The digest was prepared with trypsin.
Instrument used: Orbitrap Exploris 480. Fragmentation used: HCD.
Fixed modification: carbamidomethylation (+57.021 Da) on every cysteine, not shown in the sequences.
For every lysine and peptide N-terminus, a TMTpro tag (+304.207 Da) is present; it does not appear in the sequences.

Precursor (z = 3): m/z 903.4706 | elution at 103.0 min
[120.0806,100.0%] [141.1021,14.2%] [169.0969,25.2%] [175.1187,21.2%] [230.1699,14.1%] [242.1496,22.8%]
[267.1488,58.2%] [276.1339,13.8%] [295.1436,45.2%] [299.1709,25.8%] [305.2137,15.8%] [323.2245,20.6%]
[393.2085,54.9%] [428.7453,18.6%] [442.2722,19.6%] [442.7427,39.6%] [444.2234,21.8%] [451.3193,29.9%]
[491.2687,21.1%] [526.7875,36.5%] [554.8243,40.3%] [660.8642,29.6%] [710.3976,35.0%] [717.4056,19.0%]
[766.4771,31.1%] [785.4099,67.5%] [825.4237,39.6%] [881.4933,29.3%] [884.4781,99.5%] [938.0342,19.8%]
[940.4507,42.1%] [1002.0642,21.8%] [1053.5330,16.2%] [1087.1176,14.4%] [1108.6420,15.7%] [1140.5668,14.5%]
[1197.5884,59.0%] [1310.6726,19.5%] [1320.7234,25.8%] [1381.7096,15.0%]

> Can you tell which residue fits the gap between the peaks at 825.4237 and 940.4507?
Taking the difference yields 115.0270, in agreement with asparagine (N) with deamidation, residue mass 115.0269.

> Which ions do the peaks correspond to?
- 175.1187: y1 +R
- 710.3976: y5
- 825.4237: y6 +D
- 940.4507: y7 +N(deam)
- 1053.5330: y8 +L
- 1140.5668: y9 +S
- 1197.5884: y10 +G
- 1310.6726: y11 +L
- 1381.7096: y12 +A
- 442.2722: b1 +H
- 785.4099: b4 +VED
- 393.2085: b4^2
- 884.4781: b5 +V
- 442.7427: b5^2
- 491.2687: b6^2 +P
- 526.7875: b7^2 +A
- 141.1021: internal-PA-CO
- 169.0969: internal-PA
- 242.1496: internal-LQ
- 267.1488: internal-FF-CO
- 276.1339: internal-FQ
- 295.1436: internal-FF
- 444.2234: internal-PAFQ
- 120.0806: imm. F
- 305.2137: tag ion

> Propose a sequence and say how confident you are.
#1 HVEDVPAFQALGSLN(deam)DLQFFR (prob. 99%)

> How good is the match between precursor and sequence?
The error is -1.1 ppm, given a calculated m/z of 903.4716.

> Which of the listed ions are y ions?
y1, y5, y6, y7, y8, y9, y10, y11 and y12.